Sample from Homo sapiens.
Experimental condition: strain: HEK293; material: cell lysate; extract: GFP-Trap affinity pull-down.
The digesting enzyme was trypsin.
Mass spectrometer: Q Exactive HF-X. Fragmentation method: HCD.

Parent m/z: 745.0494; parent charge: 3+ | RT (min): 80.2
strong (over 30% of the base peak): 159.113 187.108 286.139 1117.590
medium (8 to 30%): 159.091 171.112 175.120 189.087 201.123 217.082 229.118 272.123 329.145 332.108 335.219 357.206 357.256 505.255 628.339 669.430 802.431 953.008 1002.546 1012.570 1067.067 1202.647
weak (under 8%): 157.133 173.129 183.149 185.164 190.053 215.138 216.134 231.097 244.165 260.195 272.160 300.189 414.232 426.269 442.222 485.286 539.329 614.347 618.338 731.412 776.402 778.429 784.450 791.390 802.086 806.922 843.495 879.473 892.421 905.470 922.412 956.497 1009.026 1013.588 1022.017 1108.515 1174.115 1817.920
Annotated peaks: immonium W = 159.091; a2+ = 189.087; b2+ = 217.082; y2+ = 244.165; b3+ = 332.108; y6++ = 335.219; y6+ = 669.430; y7+ = 784.450; b8+ = 922.412; y17++ = 1009.026; y9+ = 1012.570
Sequence: SEDISKFDWLDLDPLSKPK
P(correct): 90%
Next best: none close
Modified residues: none
Molecular formula: C102H157N23O33
Monoisotopic mass: 2232.1314 Da
Precursor error: -2.3 ppm
Bonds covered: 7 of 18
Protein: Phosphatidylinositol 4-phosphate 3-kinase C2 domain-containing subunit alpha (PIK3C2A, O00443)
Position in protein: 262-280
Species: Homo sapiens
Measured neutral mass: 2232.126 Da